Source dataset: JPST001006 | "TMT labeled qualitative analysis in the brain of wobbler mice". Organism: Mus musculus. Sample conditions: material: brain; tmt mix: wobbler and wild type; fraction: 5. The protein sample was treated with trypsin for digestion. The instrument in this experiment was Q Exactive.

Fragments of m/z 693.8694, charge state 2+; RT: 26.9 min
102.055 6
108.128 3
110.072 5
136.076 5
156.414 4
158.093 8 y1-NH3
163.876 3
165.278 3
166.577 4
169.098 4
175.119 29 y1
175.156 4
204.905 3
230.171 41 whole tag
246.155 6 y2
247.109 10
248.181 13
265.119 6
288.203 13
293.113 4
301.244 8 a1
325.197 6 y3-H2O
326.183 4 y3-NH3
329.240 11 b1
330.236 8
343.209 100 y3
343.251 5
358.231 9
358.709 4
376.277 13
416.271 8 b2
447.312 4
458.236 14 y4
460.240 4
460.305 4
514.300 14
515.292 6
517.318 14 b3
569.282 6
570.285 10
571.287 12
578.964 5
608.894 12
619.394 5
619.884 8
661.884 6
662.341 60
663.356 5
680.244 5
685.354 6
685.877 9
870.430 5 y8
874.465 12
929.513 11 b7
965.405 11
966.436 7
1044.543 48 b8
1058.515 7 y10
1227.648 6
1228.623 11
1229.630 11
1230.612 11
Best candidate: [TMT6plex]-VSTPSLDDPAR, near certain
Modifications: a TMT 6/10/11-plex tag on the N-terminus
Formula: C56[13C]4H100N15[15N]O21
Explained intensity: 46%
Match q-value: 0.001
Source protein: Phospholipid phosphatase-related protein type 3 (Plppr3, Q7TPB0)
Protein positions: 378-388
Protein's organism: Mus musculus